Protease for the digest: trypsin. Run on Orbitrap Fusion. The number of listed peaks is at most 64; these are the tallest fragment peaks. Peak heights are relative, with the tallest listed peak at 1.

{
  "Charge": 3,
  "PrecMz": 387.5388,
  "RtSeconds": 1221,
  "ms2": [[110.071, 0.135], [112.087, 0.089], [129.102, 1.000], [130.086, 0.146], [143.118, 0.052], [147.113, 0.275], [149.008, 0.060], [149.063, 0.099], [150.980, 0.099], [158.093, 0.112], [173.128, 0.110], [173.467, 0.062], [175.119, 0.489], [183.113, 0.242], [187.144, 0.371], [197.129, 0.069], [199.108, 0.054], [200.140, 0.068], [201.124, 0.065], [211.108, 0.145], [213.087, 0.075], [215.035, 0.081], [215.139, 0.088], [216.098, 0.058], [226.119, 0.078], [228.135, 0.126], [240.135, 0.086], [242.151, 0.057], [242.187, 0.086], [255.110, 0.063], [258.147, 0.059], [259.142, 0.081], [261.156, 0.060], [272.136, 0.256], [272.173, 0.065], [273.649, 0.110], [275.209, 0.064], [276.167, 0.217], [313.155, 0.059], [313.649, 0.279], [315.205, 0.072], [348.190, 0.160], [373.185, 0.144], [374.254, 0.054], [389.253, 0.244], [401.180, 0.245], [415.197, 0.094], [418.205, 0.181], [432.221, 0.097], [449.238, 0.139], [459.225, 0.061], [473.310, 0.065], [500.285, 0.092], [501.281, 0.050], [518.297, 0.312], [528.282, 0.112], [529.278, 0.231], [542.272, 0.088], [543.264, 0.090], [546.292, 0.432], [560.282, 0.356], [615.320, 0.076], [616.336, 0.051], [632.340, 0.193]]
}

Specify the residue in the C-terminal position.
R = arginine.

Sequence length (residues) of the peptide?
Peptide length = 9 residues.

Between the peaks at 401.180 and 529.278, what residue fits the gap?
The peaks are 128.098 apart, matching lysine (K) with residue mass 128.095.

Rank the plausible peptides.
  RDEKNELTR [confident]

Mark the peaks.
112.087: R-NH3 immonium
158.093: y1-NH3
175.119: y1
255.110: b2-NH3
259.142: y2-NH3
272.136: b2
276.167: y2
313.155: b5-H2O^2+
313.649: b5-NH3^2+
373.185: a3
389.253: y3
401.180: b3
500.285: y4-H2O
501.281: a4
518.297: y4
529.278: b4
615.320: y5-NH3
632.340: y5

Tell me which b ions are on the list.
b2, b3 and b4.

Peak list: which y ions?
y1, y2, y3, y4 and y5.

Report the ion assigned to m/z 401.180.
The ion at m/z 401.180 is b3, corresponding to the first 3 residues (RDE), charge 1+.